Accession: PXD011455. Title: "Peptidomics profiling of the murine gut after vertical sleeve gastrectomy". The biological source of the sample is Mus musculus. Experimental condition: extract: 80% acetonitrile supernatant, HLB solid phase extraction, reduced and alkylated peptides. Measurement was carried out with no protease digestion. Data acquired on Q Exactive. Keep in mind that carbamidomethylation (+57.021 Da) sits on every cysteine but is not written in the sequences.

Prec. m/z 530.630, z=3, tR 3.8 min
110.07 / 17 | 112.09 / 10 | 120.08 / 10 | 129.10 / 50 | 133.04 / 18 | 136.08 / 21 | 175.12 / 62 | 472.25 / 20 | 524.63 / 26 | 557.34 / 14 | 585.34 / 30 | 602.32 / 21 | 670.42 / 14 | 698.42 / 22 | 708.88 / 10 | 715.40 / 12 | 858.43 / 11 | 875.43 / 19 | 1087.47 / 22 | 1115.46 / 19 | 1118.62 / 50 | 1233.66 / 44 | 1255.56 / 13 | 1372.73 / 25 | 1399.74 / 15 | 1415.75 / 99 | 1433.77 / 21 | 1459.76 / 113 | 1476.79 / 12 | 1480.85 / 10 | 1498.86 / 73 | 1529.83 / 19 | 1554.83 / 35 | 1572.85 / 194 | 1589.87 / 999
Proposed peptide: LSRDLICLCRKR
Estimated probability: 0.99
Not ruled out: none close
Calculated mass: 1588.8654 Da
Explained intensity: 75%
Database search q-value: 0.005
Taxon: Mus musculus
Neutral mass: 1588.868 Da
Residues the ladder does not order: S2-R3, C7-K11
Assigned peaks:
175.12,y1
1118.62,y8
1233.66,y9
1476.79,y11
472.25,b4
585.34,b5
698.42,b6
1415.75,b11
602.32,y4-NH3
715.40,y5-NH3
875.43,y6-NH3
1372.73,y10-NH3
1459.76,y11-NH3
557.34,a5
670.42,a6
524.63,prec-H2O³⁺
1589.87,prec
112.09,R-NH3 immonium
133.04,C(cam) immonium